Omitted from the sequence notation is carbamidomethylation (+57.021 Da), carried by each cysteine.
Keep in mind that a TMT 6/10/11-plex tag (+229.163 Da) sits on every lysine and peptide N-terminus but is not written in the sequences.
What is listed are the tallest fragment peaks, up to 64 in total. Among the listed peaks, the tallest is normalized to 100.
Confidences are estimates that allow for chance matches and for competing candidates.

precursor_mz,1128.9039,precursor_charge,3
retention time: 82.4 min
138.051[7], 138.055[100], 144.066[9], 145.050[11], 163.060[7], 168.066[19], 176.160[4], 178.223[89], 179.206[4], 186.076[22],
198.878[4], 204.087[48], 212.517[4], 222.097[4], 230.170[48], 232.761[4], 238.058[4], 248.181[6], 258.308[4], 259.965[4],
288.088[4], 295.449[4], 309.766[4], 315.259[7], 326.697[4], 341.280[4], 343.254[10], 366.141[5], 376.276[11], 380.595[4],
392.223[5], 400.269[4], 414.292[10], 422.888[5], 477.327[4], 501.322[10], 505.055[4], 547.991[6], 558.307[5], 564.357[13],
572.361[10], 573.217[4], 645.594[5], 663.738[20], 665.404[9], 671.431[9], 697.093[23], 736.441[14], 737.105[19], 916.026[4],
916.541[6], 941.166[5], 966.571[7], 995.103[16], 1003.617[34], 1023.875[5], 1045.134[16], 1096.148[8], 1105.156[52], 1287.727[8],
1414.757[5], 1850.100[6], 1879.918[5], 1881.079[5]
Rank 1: IASAVQKN[+1378.4757]ATSTK
P(correct): 90%
Close rivals: none in contention
PTMs: an N-glycan of composition HexNAc2Hex6 on N8; Theoretical neutral mass: 3383.6897 Da; Precursor error: +0.0 ppm; Share of listed intensity explained: 58%; Bonds covered: 10 of 12; Protein match: Laminin subunit gamma-1 (Lamc1, P02468); Species: Mus musculus; Neutral mass: 3383.690 Da; Order taken from the database: Q6-N8
Identified fragments: ox HexNAc fragment 138.055, Y1++ 1105.156, ox HexNAc 204.087, tag ion 230.170, Y0++ 1003.617, ox HexNAc-H2O 186.076, Y1+++ 737.105, ox HexNAc-2H2O 168.066, y5+ 736.441, y3+ 564.357, y1+ 376.276, b4+ 572.361, b2+ 414.292, b1+ 343.254, b3+ 501.322, b5+ 671.431, y4+ 665.404, ox HexNAc fragment 144.066, Y3++ 1287.727, a1+ 315.259, ox HexHexNAc 366.141, y2+ 477.327

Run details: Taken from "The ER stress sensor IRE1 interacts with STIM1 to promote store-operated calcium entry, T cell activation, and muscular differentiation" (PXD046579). The sample analysed here came from Mus musculus. Phosphoproteomic comparison of IRE1 knockout mouse embryonic fibroblasts with knockout cells re-expressing HA-tagged IRE1, grown in 25 mM glucose medium. Biological replicates of both genotypes were TMT-labelled, pooled and analysed in a single multiplexed run after phosphopeptide enrichment. Experimental condition: strain: mouse embryonic fibroblasts; material: cells; medium: 25 mM glucose medium; extract: Fe-NTA phosphopeptide enrichment; mixed genotypes: IRE1 knockout and IRE1 knockout with IRE1-HA re-expression. The proteins had been digested by trypsin. The instrument was Orbitrap Fusion Lumos, and the fragmentation method was HCD.